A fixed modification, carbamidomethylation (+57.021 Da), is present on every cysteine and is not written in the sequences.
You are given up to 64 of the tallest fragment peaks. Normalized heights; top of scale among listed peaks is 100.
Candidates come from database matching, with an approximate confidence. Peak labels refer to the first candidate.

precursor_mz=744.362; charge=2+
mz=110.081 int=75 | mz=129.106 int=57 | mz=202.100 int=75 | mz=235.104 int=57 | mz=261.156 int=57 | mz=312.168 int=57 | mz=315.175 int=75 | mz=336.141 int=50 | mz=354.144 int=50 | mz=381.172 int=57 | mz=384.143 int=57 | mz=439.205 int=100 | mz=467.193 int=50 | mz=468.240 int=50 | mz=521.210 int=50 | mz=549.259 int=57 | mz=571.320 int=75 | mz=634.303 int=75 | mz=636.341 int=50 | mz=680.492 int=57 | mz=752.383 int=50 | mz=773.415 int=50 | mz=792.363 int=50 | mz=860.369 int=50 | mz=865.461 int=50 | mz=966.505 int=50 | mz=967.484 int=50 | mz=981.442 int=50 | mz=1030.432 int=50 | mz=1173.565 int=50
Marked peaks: 315.175: b3; 129.106: y1-H2O; 261.156: y2; 636.341: y5; 773.415: y6; 981.442: b9; 1173.565: y10
Ranked matches:
* NSLANQSHEVFNK (high)
Matched intensity: 22%; Backbone bonds with an ion: 5 of 12; Protein's organism: Helicobacter pylori

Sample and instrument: Experimental condition: organism: Helicobacter pylori. Peptides were generated by digestion with trypsin.